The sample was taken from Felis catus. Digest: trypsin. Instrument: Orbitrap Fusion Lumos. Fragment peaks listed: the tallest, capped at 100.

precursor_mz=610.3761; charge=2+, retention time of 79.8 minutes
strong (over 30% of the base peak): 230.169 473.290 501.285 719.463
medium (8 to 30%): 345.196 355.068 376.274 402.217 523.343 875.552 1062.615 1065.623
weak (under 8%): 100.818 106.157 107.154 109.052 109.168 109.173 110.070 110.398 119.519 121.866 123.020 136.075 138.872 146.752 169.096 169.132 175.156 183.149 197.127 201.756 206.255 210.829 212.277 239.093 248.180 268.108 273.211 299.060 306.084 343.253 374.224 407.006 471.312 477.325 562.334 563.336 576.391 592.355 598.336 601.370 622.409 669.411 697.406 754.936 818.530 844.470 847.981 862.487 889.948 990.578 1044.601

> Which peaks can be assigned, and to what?
y1 +K(tmt) 376.274 | y2 +F 523.343 | y3 +V 622.409 | y4 +P 719.463 | y5 +V 818.530 | y6 +G 875.552 | b1 +(tmt)-D 345.196 | b2 +G 402.217 | b3 +V 501.285 | b4 +P 598.336 | b5 +V 697.406 | b6 +F 844.470 | a2 374.224 | a3 473.290 | a5 669.411 | prec-H2O++ 601.370 | internal VP-CO 169.132 | internal VP 197.127 | tag ion 230.169

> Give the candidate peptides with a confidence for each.
(tmt)-DGVPVFK(tmt)
Certainty: 0.99

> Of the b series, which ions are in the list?
b1, b2, b3, b4, b5 and b6.

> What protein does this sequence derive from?
10-formyltetrahydrofolate dehydrogenase (ALDH1L1, A0ABI7XFW3), residues 49 to 55.